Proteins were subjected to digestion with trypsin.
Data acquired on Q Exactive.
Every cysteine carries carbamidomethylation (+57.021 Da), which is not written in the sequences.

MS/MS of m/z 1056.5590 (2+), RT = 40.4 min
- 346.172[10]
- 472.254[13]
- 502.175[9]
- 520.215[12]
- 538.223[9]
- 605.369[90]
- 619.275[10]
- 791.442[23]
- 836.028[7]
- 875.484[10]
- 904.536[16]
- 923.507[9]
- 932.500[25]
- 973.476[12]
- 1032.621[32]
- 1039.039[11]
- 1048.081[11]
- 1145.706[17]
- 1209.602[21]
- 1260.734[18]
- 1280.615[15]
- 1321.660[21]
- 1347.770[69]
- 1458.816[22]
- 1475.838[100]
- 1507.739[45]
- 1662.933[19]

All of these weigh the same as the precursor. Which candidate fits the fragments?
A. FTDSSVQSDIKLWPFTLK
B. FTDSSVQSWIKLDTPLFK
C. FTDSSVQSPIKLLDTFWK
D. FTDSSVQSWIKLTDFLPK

A: FTDSSVQSDIKLWPFTLK. Matches (b and y ions) = 12 for A, 7 for B, 5 for C and 5 for D.

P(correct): 0.99
Identified fragments: 605.369: y5; 791.442: y6; 904.536: y7; 1032.621: y8; 1145.706: y9; 1260.734: y10; 1347.770: y11; 1475.838: y12; 932.500: y16++; 538.223: b5; 1321.660: b12; 1507.739: b13; 1458.816: y12-NH3; 923.507: y16-H2O++; 619.275: b6-H2O